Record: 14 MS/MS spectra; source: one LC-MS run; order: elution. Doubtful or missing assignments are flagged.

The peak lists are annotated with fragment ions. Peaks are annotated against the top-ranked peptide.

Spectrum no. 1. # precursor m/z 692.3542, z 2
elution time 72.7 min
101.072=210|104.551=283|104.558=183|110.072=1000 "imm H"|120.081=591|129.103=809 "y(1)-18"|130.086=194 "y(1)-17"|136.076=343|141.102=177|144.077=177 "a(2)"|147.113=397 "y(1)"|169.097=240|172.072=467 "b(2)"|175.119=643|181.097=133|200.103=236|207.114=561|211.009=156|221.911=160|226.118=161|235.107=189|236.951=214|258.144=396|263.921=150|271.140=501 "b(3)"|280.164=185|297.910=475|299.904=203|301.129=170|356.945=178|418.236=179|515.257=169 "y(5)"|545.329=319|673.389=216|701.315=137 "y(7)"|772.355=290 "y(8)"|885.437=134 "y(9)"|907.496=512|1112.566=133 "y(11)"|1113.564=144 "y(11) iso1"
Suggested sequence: NGVNLLAADGSHSK via the M+1 peak (98%)
Modifications: none | Molecular formula: C57H95N19O21 | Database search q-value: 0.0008 | Organism: Bordetella bronchiseptica | Order taken from the database: N1-G2, N4-L5, A8-D9, G10-S13

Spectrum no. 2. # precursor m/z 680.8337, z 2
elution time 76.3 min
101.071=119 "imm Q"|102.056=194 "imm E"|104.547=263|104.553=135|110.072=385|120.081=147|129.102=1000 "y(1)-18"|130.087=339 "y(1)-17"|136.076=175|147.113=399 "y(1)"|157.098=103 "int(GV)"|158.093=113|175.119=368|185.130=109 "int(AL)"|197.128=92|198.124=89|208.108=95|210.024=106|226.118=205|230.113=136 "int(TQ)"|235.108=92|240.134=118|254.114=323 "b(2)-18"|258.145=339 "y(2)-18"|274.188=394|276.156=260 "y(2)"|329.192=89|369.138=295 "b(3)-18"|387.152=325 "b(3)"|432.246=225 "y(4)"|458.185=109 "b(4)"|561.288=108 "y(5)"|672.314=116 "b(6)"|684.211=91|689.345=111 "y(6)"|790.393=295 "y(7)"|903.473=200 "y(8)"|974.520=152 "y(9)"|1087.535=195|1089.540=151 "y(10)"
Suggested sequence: [+27.9949]-DKDALTQEGVEK (90%)
Modifications: formylation on the N-terminus | Molecular formula: C56H93N15O24 | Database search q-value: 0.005 | Organism: Bordetella bronchiseptica | Order taken from the database: D1-K2, G9-V10

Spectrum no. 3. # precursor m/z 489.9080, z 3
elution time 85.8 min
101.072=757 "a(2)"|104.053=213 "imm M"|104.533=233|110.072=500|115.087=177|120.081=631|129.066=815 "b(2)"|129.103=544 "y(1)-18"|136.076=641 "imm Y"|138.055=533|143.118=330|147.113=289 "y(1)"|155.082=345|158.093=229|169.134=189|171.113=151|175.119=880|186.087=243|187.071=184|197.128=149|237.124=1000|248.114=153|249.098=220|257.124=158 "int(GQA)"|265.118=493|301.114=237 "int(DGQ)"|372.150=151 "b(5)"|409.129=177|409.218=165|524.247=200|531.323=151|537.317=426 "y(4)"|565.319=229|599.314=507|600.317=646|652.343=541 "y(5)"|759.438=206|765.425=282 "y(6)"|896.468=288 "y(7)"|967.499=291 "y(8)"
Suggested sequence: AGADGQAMIDAYRK via the M+1 peak (99%)
Modifications: none | Molecular formula: C61H99N19O21S | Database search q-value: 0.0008 | Organism: Bordetella bronchiseptica | Order taken from the database: A1-G2, A3-G5, A11-R13

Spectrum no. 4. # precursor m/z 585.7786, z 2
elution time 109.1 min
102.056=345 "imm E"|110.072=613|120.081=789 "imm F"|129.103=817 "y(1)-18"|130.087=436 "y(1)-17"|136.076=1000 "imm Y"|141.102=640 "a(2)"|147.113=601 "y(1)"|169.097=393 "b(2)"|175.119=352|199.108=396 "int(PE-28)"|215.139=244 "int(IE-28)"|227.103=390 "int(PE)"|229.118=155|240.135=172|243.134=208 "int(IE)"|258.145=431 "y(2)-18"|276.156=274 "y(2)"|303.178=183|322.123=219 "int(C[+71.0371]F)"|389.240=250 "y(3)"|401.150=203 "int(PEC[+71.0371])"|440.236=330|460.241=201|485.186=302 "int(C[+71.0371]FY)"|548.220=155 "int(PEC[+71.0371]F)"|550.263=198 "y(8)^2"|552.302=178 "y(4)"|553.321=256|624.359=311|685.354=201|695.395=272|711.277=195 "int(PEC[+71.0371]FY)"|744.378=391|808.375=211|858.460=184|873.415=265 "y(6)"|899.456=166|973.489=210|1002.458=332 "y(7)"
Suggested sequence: APEC[+71.0371]FYIEK (70%)

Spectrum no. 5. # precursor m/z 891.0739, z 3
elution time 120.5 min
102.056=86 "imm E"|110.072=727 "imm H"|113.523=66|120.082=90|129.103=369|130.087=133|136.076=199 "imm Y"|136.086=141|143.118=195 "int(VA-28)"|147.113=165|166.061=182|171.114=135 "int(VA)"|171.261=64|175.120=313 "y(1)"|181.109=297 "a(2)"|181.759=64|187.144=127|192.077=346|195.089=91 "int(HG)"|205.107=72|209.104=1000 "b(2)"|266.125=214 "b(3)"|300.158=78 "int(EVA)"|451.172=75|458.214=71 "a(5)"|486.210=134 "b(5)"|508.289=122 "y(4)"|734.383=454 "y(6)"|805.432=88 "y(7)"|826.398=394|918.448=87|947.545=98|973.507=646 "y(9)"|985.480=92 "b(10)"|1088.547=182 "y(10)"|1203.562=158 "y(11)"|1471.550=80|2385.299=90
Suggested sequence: AHGGYGVTLEC[+57.0215]GQHDDPAAPEVAYR via the M+1 peak (90%)
Modifications: carbamidomethylation on C11 | Molecular formula: C114H168N34O39S | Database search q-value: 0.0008 | Organism: Bordetella bronchiseptica | Order taken from the database: A1-H2, G4-Y5, G6-E10, C11-H14, P17-A18, P20-E21, V22-Y24

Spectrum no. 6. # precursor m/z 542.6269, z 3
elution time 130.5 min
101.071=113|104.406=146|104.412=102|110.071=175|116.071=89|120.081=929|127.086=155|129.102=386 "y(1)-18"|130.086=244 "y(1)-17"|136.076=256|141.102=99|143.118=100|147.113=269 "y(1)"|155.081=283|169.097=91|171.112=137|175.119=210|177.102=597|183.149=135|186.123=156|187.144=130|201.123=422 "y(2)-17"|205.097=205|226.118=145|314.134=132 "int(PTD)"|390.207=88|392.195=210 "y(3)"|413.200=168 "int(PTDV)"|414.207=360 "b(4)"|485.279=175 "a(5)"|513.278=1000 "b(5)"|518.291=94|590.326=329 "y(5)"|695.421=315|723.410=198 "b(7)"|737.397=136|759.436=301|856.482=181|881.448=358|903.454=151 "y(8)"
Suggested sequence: RGAEVPIPTDVVC[+71.0371]AK (40%)

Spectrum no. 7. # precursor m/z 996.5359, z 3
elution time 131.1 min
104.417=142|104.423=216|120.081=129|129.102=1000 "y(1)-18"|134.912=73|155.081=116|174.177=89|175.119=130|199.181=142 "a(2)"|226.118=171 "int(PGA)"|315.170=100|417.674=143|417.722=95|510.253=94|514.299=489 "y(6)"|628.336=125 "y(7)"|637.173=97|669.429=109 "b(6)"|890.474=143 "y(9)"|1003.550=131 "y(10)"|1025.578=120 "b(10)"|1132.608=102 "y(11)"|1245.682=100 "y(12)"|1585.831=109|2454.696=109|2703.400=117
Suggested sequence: ILKGEKPGAMPSETSSKLELYVNPGAAAK via the M+1 peak (90%)
Modifications: none | Molecular formula: C132H220N34O42S | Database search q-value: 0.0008 | Organism: Bordetella bronchiseptica | Order taken from the database: I1-K6, P7-M10, P11-K17, Y21-V22, P24-K29

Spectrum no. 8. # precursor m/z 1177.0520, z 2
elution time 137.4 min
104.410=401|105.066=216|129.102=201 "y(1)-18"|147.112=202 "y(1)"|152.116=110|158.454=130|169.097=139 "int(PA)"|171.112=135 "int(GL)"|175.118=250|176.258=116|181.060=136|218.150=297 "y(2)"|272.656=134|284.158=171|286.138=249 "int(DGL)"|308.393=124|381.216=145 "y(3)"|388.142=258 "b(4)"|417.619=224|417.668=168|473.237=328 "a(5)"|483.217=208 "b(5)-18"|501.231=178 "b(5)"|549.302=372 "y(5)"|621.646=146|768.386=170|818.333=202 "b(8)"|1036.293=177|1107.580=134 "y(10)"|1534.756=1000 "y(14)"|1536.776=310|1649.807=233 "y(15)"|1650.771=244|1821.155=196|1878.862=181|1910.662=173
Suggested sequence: SQDGLMADPNSERPGFTPAYAK via the M+1 peak (90%)
Modifications: none | Molecular formula: C101H154N28O35S | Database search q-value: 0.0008 | Organism: Bordetella bronchiseptica | Order taken from the database: S1-G4, M6-A7, P9-E12, R13-T17, P18-A19

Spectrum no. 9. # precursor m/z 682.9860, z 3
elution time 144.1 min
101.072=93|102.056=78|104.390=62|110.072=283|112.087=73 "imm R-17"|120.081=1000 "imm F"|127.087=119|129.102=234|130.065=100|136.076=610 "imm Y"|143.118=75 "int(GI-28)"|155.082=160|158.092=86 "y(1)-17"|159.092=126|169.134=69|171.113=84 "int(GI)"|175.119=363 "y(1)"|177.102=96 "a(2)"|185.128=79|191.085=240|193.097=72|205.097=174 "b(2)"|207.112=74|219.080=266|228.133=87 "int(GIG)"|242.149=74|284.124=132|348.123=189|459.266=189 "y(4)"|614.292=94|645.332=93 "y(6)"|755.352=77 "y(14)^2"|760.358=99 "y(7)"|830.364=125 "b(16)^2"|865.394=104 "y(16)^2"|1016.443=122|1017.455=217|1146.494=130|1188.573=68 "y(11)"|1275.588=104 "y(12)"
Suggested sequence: FGIGYSFSANDKDADAVNR (99%)
Modifications: none | Molecular formula: C89H131N25O31 | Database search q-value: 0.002 | Organism: Bordetella bronchiseptica | Order taken from the database: F1-G2, G4-Y5, S6-F7, A9-K12, A14-D15, V17-N18

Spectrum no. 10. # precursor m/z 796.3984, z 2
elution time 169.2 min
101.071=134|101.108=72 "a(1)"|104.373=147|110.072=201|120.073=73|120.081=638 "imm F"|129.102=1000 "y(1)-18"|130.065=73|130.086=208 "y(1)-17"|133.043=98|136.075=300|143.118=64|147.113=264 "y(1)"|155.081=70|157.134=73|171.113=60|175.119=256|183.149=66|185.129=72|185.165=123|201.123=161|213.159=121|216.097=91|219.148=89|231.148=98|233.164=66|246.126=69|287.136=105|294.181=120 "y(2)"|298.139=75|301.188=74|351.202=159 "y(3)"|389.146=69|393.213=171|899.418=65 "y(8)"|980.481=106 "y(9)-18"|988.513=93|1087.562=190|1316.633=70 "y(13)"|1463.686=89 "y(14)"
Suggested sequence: KFGGFGVNTFADGFK (90%)
Modifications: none | Molecular formula: C76H106N18O20 | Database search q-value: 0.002 | Organism: Bordetella bronchiseptica | Order taken from the database: G3-V7, N8-D12

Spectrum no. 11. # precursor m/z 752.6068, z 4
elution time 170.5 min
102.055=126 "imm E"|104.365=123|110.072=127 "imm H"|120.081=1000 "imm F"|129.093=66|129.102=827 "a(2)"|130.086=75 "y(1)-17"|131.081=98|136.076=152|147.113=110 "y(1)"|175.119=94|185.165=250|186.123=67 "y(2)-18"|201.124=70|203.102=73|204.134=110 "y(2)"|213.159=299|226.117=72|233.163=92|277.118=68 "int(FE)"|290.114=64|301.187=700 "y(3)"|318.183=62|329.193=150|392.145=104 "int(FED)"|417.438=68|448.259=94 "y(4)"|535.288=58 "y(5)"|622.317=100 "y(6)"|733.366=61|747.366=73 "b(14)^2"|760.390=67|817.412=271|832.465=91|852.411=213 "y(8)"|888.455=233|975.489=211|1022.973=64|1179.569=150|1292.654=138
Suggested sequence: GVKPGFNQHEENGVSAFEDITESSFPGK (90%)
Modifications: none | Molecular formula: C132H195N35O46 | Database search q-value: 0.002 | Organism: Bordetella bronchiseptica | Order taken from the database: G1-V14, S15-I20, T21-E22

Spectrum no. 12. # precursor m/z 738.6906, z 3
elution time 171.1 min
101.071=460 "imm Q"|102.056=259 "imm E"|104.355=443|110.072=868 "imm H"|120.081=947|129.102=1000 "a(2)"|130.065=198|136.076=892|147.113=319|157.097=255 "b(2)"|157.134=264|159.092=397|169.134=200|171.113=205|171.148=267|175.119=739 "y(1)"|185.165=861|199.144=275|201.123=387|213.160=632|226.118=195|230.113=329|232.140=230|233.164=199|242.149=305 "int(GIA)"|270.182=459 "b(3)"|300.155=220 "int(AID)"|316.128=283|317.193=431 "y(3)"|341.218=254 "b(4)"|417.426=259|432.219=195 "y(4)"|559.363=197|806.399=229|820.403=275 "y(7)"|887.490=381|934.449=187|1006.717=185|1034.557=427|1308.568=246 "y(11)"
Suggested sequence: VGIAIDLSHC[+57.0215]AEQTC[+71.0371]LDAAR (40%)

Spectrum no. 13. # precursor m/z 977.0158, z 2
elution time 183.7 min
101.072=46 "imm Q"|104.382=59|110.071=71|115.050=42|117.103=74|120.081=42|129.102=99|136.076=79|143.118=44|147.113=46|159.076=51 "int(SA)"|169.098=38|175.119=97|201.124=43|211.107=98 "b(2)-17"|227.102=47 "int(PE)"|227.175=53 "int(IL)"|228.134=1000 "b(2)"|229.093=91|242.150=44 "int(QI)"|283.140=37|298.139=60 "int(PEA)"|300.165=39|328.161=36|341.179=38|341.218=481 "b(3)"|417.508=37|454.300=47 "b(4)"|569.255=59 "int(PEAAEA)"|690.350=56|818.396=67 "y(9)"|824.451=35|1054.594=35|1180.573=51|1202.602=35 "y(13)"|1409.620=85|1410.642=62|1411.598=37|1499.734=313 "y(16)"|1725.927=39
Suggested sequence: VQILPEAAEAIKGD[+14.0157]AQSAAG (25%) or VQILPEAAEAIK[+14.0157]GDAQSAAG (15%)

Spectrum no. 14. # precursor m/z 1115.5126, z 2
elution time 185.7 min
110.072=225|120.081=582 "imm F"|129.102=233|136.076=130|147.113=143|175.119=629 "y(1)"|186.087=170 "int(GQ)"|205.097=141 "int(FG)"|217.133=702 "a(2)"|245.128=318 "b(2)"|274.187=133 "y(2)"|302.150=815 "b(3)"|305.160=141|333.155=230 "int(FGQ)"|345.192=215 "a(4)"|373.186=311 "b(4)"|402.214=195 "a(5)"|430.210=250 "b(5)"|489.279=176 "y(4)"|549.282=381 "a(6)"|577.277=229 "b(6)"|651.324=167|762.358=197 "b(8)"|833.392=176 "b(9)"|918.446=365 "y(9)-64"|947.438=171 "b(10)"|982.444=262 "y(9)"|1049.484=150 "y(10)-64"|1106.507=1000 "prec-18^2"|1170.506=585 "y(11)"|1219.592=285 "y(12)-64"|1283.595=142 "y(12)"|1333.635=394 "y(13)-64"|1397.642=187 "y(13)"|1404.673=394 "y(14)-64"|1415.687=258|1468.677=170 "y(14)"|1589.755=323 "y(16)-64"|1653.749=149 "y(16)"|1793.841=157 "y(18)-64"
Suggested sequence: PFGAGFGQANIGMGM[+15.9949]SAMNTVR (65%) or PFGAGFGQANIGMGMSAM[+15.9949]NTVR (35%)
Organism: Bordetella bronchiseptica

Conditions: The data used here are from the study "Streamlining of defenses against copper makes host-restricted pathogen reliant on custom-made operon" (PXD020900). The biological source of the sample is Bordetella bronchiseptica. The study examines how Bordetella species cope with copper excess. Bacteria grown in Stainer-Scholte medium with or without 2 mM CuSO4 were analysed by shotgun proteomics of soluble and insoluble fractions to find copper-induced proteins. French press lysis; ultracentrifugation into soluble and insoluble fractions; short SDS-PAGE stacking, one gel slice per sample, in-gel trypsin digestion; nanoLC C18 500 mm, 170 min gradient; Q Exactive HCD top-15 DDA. The sample: material: cells; medium: Stainer-Scholte medium. Protein digestion was performed with trypsin. Note that the instrument was Q Exactive.